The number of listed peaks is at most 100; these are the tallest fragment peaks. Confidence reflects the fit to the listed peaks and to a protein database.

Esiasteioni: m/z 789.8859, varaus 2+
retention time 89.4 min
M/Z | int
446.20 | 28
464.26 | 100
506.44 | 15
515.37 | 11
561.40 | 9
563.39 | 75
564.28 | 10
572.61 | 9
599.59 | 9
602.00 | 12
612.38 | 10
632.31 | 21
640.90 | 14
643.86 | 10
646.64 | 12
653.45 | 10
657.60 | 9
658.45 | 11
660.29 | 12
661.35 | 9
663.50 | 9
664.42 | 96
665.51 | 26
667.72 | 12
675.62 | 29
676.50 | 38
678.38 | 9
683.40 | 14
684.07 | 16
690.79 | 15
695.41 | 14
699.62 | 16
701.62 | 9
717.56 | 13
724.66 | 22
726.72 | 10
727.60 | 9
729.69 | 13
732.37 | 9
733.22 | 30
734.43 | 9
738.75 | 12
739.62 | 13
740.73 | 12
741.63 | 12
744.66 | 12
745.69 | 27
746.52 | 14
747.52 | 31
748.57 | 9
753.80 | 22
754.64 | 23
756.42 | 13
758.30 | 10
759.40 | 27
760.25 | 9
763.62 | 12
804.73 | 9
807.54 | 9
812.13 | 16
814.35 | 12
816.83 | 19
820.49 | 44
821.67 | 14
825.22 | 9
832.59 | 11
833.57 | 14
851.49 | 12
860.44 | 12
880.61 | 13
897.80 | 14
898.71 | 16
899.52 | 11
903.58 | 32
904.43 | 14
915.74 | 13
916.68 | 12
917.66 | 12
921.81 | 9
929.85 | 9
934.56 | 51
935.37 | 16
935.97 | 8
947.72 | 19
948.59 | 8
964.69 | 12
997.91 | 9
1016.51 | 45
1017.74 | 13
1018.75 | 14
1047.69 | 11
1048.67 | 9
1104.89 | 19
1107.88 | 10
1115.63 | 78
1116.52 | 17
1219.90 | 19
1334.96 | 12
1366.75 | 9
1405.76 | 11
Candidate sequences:
1. (+42.01)-ANM(+15.99)QESLALVGTMR [0.99]
Modified residues: acetylation on the N-terminus and oxidation on M3
Formula: C64H111N19O23S2
Precursor error: +2.0 ppm
Bonds covered: 5 of 13
Neutral mass: 1577.757 Da
Peak annotations: [(464.26, "y4"), (563.39, "y5"), (564.28, "y5+i"), (632.31, "b5"), (658.45, "y6-H2O"), (676.50, "y6"), (747.52, "y7"), (748.57, "y7+i"), (903.58, "b8"), (904.43, "b8+i"), (947.72, "y9"), (948.59, "y9+i"), (1016.51, "b9"), (1115.63, "b10"), (1116.52, "b10+i")]

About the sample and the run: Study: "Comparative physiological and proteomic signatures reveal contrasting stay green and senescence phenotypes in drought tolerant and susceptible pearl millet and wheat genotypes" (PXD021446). Species in the dataset: Triticum aestivum and [Pennisetum] glaucum subsp. monodii. SDS/phenol protein extraction, SDS-PAGE pre-fractionation, in-gel trypsin digestion; 1 µg peptides on EASY-Spray C18 50 cm column, 90 min gradient, nESI-MS/MS on LTQ Orbitrap Elite, top-20 CID data-dependent acquisition; NSAF label-free quantification. Sample conditions: extract: total protein, SDS-PAGE pre-fractionated, in-gel tryptic digest. Digested with trypsin. Tandem mass spectra were obtained on LTQ Orbitrap Elite by means of CID fragmentation. MS2 resolution: low (0.5 m/z tolerance).